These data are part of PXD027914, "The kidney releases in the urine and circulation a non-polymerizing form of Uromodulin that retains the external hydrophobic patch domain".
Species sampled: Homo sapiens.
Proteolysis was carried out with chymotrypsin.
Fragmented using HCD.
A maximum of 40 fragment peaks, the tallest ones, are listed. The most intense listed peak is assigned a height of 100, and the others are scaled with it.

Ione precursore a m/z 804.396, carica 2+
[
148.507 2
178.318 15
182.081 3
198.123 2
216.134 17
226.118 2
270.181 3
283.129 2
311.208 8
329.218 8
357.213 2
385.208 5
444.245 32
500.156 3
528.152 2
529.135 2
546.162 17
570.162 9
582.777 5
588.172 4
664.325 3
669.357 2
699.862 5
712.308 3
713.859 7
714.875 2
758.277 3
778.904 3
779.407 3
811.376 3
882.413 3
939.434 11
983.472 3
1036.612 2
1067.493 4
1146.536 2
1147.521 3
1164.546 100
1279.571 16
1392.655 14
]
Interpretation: SKLDPQGAVRDC(cam)VY
Confidence in the match: very strong, 99%
Modified residues: carbamidomethylation on C12; Monoisotopic mass: 1606.7773 Da; Share of listed intensity explained: 75%; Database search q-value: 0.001; Taxon: Homo sapiens; Peptide ends: one end was not made by the enzyme
Fragment matches:
y(1) 182.081
b(2)-H2O 198.123
b(2) 216.134
int. PQ 226.118
b(3)-H2O 311.208
b(3) 329.218
int. KLD 357.213
b(4) 444.245
y(10)^2 582.777
b(12)^2 664.325
b(6) 669.357
y(5) 712.308
b(13)^2 713.859
b(8)-H2O 779.407
y(6) 811.376
y(7) 882.413
y(8) 939.434
y(9) 1067.493
y(10)-H2O 1146.536
y(10)-NH3 1147.521
y(10) 1164.546
y(11) 1279.571
y(12) 1392.655